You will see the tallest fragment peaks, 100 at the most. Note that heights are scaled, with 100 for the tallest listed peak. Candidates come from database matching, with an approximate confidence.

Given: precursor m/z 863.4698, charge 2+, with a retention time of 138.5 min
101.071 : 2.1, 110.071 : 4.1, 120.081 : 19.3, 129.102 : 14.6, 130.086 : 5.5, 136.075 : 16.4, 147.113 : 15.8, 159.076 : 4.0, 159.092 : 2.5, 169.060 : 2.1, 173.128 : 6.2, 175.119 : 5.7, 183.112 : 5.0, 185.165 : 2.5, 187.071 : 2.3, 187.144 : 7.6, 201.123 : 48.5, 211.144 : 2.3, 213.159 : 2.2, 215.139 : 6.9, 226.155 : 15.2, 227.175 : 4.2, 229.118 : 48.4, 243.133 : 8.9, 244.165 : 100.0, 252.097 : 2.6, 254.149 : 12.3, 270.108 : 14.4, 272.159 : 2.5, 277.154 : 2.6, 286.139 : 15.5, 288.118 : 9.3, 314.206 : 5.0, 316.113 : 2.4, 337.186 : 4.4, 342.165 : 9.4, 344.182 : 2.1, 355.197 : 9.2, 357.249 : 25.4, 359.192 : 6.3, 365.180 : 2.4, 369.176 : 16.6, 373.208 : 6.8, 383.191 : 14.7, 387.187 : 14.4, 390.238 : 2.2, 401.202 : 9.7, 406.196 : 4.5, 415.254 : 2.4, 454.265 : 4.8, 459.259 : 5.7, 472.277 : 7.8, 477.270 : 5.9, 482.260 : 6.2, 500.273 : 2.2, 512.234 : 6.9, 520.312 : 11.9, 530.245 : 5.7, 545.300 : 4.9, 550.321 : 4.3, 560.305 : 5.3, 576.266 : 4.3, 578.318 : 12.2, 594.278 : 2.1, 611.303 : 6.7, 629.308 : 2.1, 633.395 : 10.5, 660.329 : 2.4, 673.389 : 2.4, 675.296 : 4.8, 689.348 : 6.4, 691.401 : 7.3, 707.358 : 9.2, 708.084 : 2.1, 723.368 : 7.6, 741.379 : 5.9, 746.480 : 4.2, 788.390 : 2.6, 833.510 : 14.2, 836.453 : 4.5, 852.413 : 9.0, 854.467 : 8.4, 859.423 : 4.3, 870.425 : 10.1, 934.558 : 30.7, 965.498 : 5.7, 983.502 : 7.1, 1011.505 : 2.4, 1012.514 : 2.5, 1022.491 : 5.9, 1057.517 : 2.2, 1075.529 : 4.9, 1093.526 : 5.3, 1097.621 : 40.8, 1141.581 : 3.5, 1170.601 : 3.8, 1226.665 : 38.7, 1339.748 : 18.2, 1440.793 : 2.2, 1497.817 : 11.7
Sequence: VEGTLEYTSLLYLPK
Reliability: 99%
Calculated mass: 1724.9237 Da
Bond coverage: 13 of 14
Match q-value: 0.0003
Peak annotations:
| m/z | ion |
|---|---|
| 129.102 | y1-H2O |
| 130.086 | y1-NH3 |
| 136.075 | immonium Y |
| 147.113 | y1 |
| 159.076 | GT internal |
| 169.060 | EG-H2O internal |
| 187.071 | EG internal |
| 187.144 | TL-CO internal |
| 201.123 | a2 |
| 211.144 | LP internal |
| 215.139 | TL internal |
| 226.155 | y2-H2O |
| 227.175 | LL internal |
| 229.118 | b2 |
| 243.133 | LE internal |
| 244.165 | y2 |
| 254.149 | GTL-H2O internal |
| 270.108 | EGT-H2O internal |
| 272.159 | GTL internal |
| 277.154 | LY internal |
| 286.139 | b3 |
| 288.118 | EGT internal |
| 314.206 | SLL internal |
| 344.182 | TLE internal |
| 357.249 | y3 |
| 359.192 | a4 |
| 369.176 | b4-H2O |
| 387.187 | b4 |
| 390.238 | LLY internal |
| 401.202 | EGTL internal |
| 406.196 | LEY internal |
| 415.254 | TSLL internal |
| 472.277 | a5 |
| 477.270 | SLLY internal |
| 482.260 | b5-H2O |
| 500.273 | b5 |
| 520.312 | y4 |
| 611.303 | b6-H2O |
| 629.308 | b6 |
| 633.395 | y5 |
| 746.480 | y6 |
| 833.510 | y7 |
| 854.467 | p-H2O^2 |
| 934.558 | y8 |
| 1075.529 | b10-H2O |
| 1097.621 | y9 |
| 1226.665 | y10 |
| 1339.748 | y11 |
| 1440.793 | y12 |
| 1497.817 | y13 |

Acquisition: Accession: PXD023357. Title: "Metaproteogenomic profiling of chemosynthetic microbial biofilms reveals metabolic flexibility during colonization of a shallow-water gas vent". The digesting enzyme was trypsin.